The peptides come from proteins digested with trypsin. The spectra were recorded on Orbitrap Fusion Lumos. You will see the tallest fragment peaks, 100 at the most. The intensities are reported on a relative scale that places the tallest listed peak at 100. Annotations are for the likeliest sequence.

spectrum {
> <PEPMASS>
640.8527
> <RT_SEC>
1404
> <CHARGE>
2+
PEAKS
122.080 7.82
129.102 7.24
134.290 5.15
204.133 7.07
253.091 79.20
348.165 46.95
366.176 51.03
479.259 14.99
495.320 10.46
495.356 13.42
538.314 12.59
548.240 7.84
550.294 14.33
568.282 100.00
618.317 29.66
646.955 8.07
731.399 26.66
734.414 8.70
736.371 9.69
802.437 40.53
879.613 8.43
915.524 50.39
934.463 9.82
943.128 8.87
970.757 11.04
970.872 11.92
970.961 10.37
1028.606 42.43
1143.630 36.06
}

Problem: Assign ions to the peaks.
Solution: y2+ (204.133); y7+ (618.317); y8+ (731.399); y9+ (802.437); y10+ (915.524); y11+ (1028.606); y12+ (1143.630); b2+ (253.091); b3+ (366.176); b4+ (479.259); b5+ (550.294); b7+ (734.414); y1-H2O+ (129.102); b3-H2O+ (348.165)

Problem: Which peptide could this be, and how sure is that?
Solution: HDILALANTGAGK
Confidence: near certain, 99%

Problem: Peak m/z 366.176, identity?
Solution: m/z 366.176 is assigned as b3+, that is, the first 3 residues (HDI), charge 1+.

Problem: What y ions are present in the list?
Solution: y2, y7, y8, y9, y10, y11 and y12.

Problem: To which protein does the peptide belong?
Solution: ATP-dependent RNA helicase (SS50377_13791, V6LR82), residues 160 to 172.